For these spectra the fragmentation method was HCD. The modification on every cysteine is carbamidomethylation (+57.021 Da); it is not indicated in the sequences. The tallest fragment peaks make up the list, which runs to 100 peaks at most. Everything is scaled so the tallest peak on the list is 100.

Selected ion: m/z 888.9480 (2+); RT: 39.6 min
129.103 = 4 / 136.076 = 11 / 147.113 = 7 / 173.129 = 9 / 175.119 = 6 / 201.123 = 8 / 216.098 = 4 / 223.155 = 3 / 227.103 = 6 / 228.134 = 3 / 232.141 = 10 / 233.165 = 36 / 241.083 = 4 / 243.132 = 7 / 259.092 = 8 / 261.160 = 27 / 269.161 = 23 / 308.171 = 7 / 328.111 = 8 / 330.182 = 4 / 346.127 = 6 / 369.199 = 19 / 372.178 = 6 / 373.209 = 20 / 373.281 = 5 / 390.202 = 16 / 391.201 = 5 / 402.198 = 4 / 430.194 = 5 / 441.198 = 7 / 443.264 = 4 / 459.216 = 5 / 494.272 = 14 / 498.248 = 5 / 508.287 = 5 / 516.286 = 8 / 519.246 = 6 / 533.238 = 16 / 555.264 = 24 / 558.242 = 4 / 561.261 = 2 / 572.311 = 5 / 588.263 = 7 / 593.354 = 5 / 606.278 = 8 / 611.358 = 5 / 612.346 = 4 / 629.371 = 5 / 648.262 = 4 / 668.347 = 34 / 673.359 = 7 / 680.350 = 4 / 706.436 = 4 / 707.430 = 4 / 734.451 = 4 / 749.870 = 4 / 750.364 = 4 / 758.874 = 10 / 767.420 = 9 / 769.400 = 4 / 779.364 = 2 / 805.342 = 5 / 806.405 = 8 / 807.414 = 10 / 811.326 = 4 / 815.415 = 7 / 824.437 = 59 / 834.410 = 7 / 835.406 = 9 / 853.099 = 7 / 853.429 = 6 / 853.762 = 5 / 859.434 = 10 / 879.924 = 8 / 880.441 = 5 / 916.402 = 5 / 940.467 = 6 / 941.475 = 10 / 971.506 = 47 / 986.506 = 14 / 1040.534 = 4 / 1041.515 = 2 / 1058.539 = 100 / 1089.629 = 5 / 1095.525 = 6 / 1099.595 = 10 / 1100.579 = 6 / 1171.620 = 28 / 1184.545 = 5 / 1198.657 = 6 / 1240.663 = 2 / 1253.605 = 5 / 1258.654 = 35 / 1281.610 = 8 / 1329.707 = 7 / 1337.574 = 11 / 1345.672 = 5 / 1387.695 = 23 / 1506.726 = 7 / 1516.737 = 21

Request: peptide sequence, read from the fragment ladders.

In neutral form, the 2+ precursor at m/z 888.9480 has a mass of 1775.881 Da.

Starting from water plus a proton (19.018), the y series reads from the C-terminus:
y1 175.119: +156.101 = R
y2 232.141: +57.022 = G
y3 369.199: +137.058 = H
y? 555.264: +186.065 = a gap that could be W, or A + D, or E + G
y? 668.347: +113.083 = L/I
y? 767.420: +99.073 = V
y? 824.437: +57.017 = G
y? 971.506: +147.069 = F
y? 1058.539: +87.033 = S
y? 1171.620: +113.081 = L/I
y? 1258.654: +87.034 = S
y? 1387.695: +129.041 = E
y? 1516.737: +129.042 = E
Remaining mass between the last y ion and MH+: 260.15 = a gap that could be F + L/I

b-ion series, N-terminus onward, starting at 1.007 (a proton):
b2 261.160: +260.153 = a gap that could be F + L/I
b3 390.202: +129.042 = E
b4 519.246: +129.044 = E
b5 606.278: +87.032 = S

These steps get as far as [260.153 Da]EESLSFGVL[186.065 Da]HGR, leaving the gaps open. L stands for leucine or isoleucine, which have the same mass.

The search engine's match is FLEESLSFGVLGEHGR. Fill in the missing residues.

260.153 Da is FL, whose residues add up to 260.152.
186.065 Da is GE, whose residues add up to 186.064.
Total: 1775.884 Da calculated, 1775.881 Da from the precursor.

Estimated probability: 99%
Interpreted peaks: 173.129 internal SL-CO, 175.119 y(1), 201.123 internal SL, 232.141 y(2), 233.165 a(2), 241.083 internal EE-H2O, 243.132 internal LE, 259.092 internal EE, 261.160 b(2), 328.111 internal EES-H2O, 346.127 internal EES, 369.199 y(3), 372.178 internal LEE, 390.202 b(3), 391.201 internal SFGV, 519.246 b(4), 555.264 y(5), 588.263 b(5)-H2O, 606.278 b(5), 668.347 y(6), 749.870 y(14)-H2O(2+), 750.364 y(14)-NH3(2+), 758.874 y(14)(2+), 767.420 y(7), 807.414 y(8)-NH3, 815.415 y(15)(2+), 824.437 y(8), 880.441 parent-NH3(2+), 971.506 y(9), 1040.534 y(10)-H2O, 1041.515 y(10)-NH3, 1058.539 y(10), 1171.620 y(11), 1258.654 y(12), 1387.695 y(13), 1516.737 y(14)